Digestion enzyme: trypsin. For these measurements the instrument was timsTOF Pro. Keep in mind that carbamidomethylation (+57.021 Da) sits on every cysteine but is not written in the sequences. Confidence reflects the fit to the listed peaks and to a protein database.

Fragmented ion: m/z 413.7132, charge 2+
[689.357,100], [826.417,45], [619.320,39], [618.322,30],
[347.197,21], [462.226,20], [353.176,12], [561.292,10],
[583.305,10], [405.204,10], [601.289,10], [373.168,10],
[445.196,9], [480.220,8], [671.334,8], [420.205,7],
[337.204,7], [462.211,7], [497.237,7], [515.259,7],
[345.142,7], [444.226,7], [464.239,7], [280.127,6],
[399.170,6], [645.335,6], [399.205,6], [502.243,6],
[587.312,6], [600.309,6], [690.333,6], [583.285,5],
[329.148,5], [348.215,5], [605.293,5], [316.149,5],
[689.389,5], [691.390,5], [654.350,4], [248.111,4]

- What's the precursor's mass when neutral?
  In daltons, 825.412, from (m/z − 1.00728) × 2.

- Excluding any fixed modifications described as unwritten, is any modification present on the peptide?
  No modification to report.

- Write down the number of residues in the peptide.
  8 residues in total.

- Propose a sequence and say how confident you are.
  HAGVDTAR
Probability: 99%
Could also be: -

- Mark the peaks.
    462.226 y4
  561.292 y5
  618.322 y6
  689.357 y7
  480.220 b5
  444.226 y4-18
  445.196 y4-17
  600.309 y6-18
  601.289 y6-17
  671.334 y7-18
  248.111 b3-18
  462.211 b5-18
  405.204 precursor-17^2
  826.417 precursor
  316.149 VDT internal

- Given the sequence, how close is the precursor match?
  Calculation gives m/z 413.7119, hence an error of +3.1 ppm.

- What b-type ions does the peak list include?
  b5.